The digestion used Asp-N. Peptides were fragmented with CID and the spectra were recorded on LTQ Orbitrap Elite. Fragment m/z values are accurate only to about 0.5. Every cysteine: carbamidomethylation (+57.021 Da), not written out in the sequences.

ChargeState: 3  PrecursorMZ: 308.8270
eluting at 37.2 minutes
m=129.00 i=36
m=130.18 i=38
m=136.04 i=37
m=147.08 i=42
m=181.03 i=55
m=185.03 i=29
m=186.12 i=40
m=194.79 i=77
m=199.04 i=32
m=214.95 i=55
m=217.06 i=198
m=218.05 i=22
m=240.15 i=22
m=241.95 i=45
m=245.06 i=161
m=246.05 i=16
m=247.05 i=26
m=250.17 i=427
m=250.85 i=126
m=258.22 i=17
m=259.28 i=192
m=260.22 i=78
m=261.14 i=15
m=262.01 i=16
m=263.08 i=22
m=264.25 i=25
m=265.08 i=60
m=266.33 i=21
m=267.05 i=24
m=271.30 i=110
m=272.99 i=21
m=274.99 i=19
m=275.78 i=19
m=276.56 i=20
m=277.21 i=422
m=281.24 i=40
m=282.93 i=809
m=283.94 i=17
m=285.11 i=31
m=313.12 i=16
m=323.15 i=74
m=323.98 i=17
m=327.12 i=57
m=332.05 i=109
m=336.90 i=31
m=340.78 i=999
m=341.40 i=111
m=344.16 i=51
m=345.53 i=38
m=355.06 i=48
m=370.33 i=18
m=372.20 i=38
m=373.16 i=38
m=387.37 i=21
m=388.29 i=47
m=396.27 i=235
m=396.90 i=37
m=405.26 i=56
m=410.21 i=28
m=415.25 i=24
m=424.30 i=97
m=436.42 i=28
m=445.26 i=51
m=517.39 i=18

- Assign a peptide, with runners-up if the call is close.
  DEYEKLK
P(correct): 99%

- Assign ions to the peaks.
  136.04 [immonium Y], 147.08 [y1], 217.06 [a2], 245.06 [b2], 250.17 [y4-H2O²⁺], 259.28 [y4²⁺], 340.78 [y5²⁺], 388.29 [y3], 396.27 [y6-H2O²⁺]

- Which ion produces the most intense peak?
  Identity of m/z 340.78: y5²⁺ - the last 5 residues (YEKLK), charge 2+.